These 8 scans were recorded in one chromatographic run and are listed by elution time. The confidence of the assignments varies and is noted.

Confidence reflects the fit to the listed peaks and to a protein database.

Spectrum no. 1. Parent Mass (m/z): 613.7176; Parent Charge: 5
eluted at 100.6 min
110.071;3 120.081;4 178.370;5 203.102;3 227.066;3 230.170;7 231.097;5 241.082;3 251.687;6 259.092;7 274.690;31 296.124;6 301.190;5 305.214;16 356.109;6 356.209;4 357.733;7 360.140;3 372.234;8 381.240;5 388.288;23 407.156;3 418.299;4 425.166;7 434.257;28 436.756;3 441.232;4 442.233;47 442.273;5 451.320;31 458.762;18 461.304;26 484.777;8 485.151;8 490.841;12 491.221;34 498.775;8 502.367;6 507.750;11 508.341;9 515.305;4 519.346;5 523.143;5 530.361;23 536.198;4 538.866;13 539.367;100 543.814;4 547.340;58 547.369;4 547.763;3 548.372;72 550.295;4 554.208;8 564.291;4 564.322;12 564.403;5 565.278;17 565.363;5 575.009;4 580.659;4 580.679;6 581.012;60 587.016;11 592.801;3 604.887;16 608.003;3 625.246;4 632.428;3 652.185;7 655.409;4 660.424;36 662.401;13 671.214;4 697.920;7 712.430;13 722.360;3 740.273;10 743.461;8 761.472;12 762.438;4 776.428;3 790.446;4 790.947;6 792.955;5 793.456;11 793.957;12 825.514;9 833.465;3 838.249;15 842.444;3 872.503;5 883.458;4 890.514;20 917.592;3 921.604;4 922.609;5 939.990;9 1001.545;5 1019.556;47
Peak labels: 203.10 is internal-TE-28, 231.10 is internal-TE, 241.08 is internal-EE-18, 259.09 is internal-EE, 274.69 is y2^2, 305.21 is cleaved tag, 360.14 is internal-TEE, 434.26 is b1, 451.32 is y1, 490.84 is y3^2, 519.35 is a2, 523.14 is internal-EEPS(+79.97), 530.36 is y2-18, 539.37 is y4^2, 547.34 is b2, 548.37 is y2, 604.89 is y5^2, 632.43 is a3, 652.19 is internal-PS(+79.97)EEE, 660.42 is b3, 662.40 is y6^2, 697.92 is y7^2, 743.46 is b4-18, 761.47 is b4, 762.44 is y8^2, 776.43 is internal-DMPK(+304.21), 872.50 is b5-18, 890.51 is b5, 1001.55 is b6-18, 1019.56 is b6
Interpretation: (+304.21)-EIITEEPS(+79.97)EEEADMPK(+304.21)PK(+304.21) [0.99]
Neutral mass: 3063.552 Da; Order not fixed by the main ion series: P7-E10

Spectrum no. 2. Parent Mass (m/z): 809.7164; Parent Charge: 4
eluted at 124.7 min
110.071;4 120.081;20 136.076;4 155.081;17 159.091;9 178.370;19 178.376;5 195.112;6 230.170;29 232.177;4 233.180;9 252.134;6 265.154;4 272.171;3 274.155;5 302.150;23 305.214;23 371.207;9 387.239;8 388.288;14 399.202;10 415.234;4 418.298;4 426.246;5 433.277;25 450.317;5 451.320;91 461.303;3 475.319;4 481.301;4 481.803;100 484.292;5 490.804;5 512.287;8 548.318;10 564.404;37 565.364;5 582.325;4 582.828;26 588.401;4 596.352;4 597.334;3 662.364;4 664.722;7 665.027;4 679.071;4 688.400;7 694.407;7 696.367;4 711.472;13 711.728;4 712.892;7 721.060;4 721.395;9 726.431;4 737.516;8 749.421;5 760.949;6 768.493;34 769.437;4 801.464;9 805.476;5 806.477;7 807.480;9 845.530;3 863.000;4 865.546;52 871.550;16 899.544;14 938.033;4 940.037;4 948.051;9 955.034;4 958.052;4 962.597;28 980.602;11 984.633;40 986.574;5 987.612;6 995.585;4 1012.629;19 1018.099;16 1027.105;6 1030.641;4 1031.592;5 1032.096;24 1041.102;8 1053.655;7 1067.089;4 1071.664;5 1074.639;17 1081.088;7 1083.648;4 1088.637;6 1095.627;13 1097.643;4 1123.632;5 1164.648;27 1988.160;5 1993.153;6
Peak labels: 120.08 is Imm-F, 155.08 is internal-GP, 195.11 is internal-PP, 252.13 is internal-PPG, 302.15 is internal-PGF, 305.21 is cleaved tag, 399.20 is internal-PPGF, 415.23 is internal-PGFI, 433.28 is y5^2, 451.32 is y1, 481.80 is y6^2, 490.80 is b3^2, 512.29 is internal-PPGFI, 548.32 is b4^2, 564.40 is y2, 582.83 is b5-98^2, 665.03 is b12^3, 711.47 is y3, 721.06 is b14^3, 721.40 is b14^3+i, 737.52 is b1, 768.49 is y4, 863.00 is b10-98^2, 865.55 is y5, 948.05 is b12-98^2, 962.60 is y6, 980.60 is b3, 987.61 is y16^2, 1032.10 is b14-98^2, 1081.09 is b14^2, 1088.64 is b15-98^2, 1095.63 is b4, 1164.65 is b5-98
Interpretation: (+304.21)-K(+304.21)QDDS(+79.97)PPRPIIGPALPPGFIK(+304.21) [0.99]
Neutral mass: 3234.836 Da; Order not fixed by the main ion series: Q2-D3, P6-G12, P13-A14

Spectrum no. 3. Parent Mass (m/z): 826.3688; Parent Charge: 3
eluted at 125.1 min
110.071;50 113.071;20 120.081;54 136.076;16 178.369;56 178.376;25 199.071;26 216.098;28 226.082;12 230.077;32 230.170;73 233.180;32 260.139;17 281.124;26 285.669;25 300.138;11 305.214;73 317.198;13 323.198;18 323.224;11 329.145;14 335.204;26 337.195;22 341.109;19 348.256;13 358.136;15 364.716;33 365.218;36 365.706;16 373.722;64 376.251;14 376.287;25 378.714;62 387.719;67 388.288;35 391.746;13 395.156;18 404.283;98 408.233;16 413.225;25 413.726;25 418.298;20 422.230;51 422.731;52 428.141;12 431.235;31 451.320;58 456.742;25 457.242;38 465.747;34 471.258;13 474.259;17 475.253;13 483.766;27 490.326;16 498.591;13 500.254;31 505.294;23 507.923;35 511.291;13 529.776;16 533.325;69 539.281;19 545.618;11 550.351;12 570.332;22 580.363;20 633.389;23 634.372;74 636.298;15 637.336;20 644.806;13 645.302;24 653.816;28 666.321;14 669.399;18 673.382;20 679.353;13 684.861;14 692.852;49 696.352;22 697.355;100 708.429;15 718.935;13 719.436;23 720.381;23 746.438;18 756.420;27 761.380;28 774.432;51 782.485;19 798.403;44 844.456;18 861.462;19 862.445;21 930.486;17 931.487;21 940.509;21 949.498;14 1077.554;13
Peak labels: 120.08 is Imm-F, 305.21 is cleaved tag, 335.20 is y3^2, 378.71 is y4^2, 413.23 is y5-18^2, 413.73 is y5-18^2+i, 422.23 is y5^2, 422.73 is y5^2+i, 451.32 is y1, 456.74 is y6-18^2, 465.75 is y6^2, 669.40 is y3, 756.42 is y4, 930.49 is y6
Interpretation: (+304.21)-MAT(+79.97)C(+57.02)SRQFT(+79.97)SSSSMK(+304.21) [0.30]; (+304.21)-MATC(+57.02)S(+79.97)RQFT(+79.97)SSSSMK(+304.21) [0.20]; (+304.21)-MAT(+79.97)C(+57.02)S(+79.97)RQFTSSSSMK(+304.21) [0.10]; (+304.21)-MAT(+79.97)C(+57.02)SRQFTSS(+79.97)SSMK(+304.21) [0.10]; something unlisted [0.30]
Positional isomers that this scan does not fully resolve.
Neutral mass: 2476.085 Da

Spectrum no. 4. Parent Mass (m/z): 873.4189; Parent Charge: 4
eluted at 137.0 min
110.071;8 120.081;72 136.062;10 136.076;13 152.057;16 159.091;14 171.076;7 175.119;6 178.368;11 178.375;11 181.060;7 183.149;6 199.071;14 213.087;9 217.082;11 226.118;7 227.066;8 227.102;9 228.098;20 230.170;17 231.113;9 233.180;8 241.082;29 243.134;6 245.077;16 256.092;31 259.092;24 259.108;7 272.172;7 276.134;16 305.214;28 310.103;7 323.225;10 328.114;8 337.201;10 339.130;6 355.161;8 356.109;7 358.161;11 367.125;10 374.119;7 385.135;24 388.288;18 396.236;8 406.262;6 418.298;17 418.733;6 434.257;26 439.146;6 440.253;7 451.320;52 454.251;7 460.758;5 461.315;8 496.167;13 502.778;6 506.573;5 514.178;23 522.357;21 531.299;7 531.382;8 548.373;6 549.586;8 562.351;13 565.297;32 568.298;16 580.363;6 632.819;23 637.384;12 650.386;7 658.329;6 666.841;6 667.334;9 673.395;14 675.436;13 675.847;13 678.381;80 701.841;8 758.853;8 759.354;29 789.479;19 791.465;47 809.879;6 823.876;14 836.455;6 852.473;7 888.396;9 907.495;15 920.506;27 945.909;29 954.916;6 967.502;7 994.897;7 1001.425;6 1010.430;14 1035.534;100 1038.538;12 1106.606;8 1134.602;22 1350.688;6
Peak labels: 120.08 is Imm-F, 305.21 is cleaved tag, 418.30 is b1, 451.32 is y1, 522.36 is y2, 562.35 is b3, 637.38 is y3, 675.44 is b4, 789.48 is b5, 852.47 is y5, 967.50 is y6, 1038.54 is y7, 1106.61 is b8-98, 1134.60 is y8-17, 1350.69 is b10-98
Interpretation: (+304.21)-LGSLNFS(+79.97)TEDLSSEADTSTIADSQDAK(+304.21) [0.70]; (+304.21)-LGSLNFST(+79.97)EDLSSEADTSTIADSQDAK(+304.21) [0.15]; something unlisted [0.15]
Positional isomers that this scan does not fully resolve.
Neutral mass: 3489.646 Da

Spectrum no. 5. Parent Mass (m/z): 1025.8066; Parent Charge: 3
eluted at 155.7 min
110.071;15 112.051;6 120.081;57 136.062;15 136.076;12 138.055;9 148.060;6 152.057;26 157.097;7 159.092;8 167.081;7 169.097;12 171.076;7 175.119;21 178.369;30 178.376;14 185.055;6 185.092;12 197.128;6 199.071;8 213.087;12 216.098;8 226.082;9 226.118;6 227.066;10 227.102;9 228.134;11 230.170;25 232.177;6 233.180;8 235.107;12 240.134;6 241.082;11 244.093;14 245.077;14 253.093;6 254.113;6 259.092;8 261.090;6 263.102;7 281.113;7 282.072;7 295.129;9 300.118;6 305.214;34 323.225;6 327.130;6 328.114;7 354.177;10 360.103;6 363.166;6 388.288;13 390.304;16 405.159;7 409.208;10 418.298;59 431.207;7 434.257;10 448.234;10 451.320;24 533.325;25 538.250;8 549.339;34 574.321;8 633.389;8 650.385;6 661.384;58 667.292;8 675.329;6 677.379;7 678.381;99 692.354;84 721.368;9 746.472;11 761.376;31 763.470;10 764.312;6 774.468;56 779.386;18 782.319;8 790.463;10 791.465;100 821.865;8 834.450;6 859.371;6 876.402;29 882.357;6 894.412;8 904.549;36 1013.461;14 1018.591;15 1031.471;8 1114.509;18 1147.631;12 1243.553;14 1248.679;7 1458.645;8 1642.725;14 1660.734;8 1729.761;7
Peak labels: 110.07 is Imm-H, 120.08 is Imm-F, 157.10 is internal-SP-28, 167.08 is internal-SP-18, 175.12 is y1, 185.09 is internal-SP, 216.10 is internal-SQ, 226.08 is internal-NE-18, 228.13 is internal-LN, 244.09 is internal-NE, 253.09 is internal-HD, 261.09 is internal-ME, 300.12 is internal-DSP, 305.21 is cleaved tag, 390.30 is a1, 405.16 is internal-PFC(+57.02), 418.30 is b1, 431.21 is y3-17, 448.23 is y3, 549.34 is b2, 650.39 is a3, 675.33 is y5-17, 678.38 is b3, 692.35 is y5, 761.38 is y6-18, 763.47 is a4, 779.39 is y6, 791.47 is b4, 821.87 is y14-98^2, 876.40 is y7-18, 894.41 is y7, 904.55 is b5, 1013.46 is y8-18, 1018.59 is b6, 1031.47 is y8, 1114.51 is y9-98, 1147.63 is b7, 1243.55 is y10-98, 1248.68 is b8, 1458.65 is y12-98, 1642.73 is y14-98, 1729.76 is y15-98
Interpretation: (+304.21)-LMELLNETSPSSQET(+79.97)HDSPFC(+57.02)LR [0.55]; (+304.21)-LMELLNETSPSSQETHDS(+79.97)PFC(+57.02)LR [0.45]
Positional isomers that this scan does not fully resolve.
Neutral mass: 3074.398 Da

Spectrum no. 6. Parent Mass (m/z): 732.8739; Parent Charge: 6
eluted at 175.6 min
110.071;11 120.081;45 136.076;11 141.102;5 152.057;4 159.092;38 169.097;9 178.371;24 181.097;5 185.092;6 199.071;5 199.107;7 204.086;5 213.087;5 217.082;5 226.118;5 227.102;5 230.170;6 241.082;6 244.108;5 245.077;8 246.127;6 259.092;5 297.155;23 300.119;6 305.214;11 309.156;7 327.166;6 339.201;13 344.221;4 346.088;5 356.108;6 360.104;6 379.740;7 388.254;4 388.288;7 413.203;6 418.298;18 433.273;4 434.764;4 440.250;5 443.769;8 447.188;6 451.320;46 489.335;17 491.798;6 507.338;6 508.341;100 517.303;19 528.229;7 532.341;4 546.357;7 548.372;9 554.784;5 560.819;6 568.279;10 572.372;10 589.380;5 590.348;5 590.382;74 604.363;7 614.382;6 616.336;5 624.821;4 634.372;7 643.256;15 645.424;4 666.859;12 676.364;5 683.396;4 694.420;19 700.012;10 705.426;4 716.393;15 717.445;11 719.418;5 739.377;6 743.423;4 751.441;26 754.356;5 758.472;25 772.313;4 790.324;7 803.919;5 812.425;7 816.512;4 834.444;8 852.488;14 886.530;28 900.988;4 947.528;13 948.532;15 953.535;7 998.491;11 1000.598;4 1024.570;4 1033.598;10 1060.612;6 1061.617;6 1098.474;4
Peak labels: 120.08 is Imm-F, 141.10 is internal-PA-28, 159.09 is Imm-W, 169.10 is internal-PA, 181.10 is internal-TP-18, 199.07 is internal-SE-18, 199.11 is internal-TP, 217.08 is internal-SE, 226.12 is internal-PAG, 244.11 is internal-GW, 297.16 is internal-PAQ, 305.21 is cleaved tag, 327.17 is internal-PAGT, 339.20 is y3-17^2, 346.09 is internal-DDD, 413.20 is internal-PTVD, 418.30 is b1, 440.25 is internal-PAGTL, 451.32 is y1, 489.34 is b2, 508.34 is y2, 528.23 is internal-PTVDD, 572.37 is b3-18, 590.38 is b3, 643.26 is internal-PTVDDD, 694.42 is y3, 751.44 is y4, 758.47 is b5, 803.92 is y13-17^2, 812.43 is y13^2, 852.49 is y5, 886.53 is b6, 953.54 is y6, 1024.57 is y7, 1033.60 is b7
Interpretation: (+304.21)-LATPAQFSETVSAVC(+57.02)LPTVDDDFPAGTLC(+57.02)ATTGWGK(+304.21) [0.90]
Neutral mass: 4391.200 Da; Order not fixed by the main ion series: P4-A5, S8-F23, P24-C29

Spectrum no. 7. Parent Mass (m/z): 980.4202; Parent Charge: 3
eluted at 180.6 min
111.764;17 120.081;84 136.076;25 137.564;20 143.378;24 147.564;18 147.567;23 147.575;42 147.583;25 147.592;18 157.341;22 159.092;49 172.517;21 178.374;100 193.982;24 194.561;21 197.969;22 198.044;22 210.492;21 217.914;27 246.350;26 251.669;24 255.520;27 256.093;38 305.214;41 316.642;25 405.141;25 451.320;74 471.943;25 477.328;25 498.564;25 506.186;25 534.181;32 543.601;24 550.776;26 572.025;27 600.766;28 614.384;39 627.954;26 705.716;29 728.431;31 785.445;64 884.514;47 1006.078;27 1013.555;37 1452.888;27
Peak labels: 120.08 is Imm-F, 136.08 is Imm-Y, 159.09 is Imm-W, 256.09 is b3-98, 305.21 is cleaved tag, 451.32 is y1, 534.18 is b5-98, 614.38 is y2, 728.43 is y3, 785.45 is y4, 884.51 is y5, 1013.56 is y6
Interpretation: (+42.01)-SGS(+79.97)YDEASEEITDSFWEVGNYK(+304.21) [0.45]; (+42.01)-S(+79.97)GSYDEASEEITDSFWEVGNYK(+304.21) [0.20]; (+42.01)-SGSYDEASEEITDS(+79.97)FWEVGNYK(+304.21) [0.15]; (+42.01)-SGSYDEAS(+79.97)EEITDSFWEVGNYK(+304.21) [0.10]; something unlisted [0.10]
Positional isomers that this scan does not fully resolve.
Neutral mass: 2938.239 Da

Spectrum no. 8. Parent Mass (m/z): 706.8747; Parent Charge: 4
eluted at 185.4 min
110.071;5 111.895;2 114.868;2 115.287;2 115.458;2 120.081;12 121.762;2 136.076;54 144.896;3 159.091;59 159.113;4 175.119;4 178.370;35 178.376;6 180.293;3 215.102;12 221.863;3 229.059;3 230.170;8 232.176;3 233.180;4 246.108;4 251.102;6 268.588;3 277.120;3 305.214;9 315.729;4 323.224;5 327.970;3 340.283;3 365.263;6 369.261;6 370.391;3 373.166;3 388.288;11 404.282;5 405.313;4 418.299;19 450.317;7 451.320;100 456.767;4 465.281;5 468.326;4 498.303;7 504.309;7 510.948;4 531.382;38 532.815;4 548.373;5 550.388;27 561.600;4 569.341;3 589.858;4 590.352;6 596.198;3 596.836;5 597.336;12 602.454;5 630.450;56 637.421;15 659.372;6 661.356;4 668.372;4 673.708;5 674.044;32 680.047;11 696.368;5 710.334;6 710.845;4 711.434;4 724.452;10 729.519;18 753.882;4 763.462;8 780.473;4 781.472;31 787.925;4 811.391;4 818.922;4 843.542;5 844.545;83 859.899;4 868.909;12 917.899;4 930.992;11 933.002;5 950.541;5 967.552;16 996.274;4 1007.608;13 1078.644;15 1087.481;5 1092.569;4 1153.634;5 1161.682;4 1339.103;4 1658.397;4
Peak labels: 136.08 is Imm-Y, 159.09 is Imm-W, 215.10 is internal-VD, 246.11 is internal-SSA, 305.21 is cleaved tag, 373.17 is internal-WW, 418.30 is b1, 451.32 is y1, 531.38 is b2, 550.39 is y2, 602.45 is a3, 630.45 is b3, 637.42 is y3, 724.45 is y4, 729.52 is b4, 763.46 is y5-18, 781.47 is y5, 844.55 is b5, 967.55 is y6, 1007.61 is b6, 1078.64 is b7, 1153.63 is y7, 1161.68 is b8-18
Interpretation: (+304.21)-LLVVDYATC(+57.02)SSASWWGSSVK(+304.21) [0.99]
Neutral mass: 2823.470 Da; Order not fixed by the main ion series: T8-S13

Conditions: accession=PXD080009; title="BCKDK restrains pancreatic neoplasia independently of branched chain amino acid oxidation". Taxon: Mus musculus. The sample: material: pancreas tissue; extract: phosphopeptide enrichment (Fe-NTA). The enzyme used for digestion was trypsin. The instrument was Orbitrap Fusion Lumos, and the fragmentation method was HCD.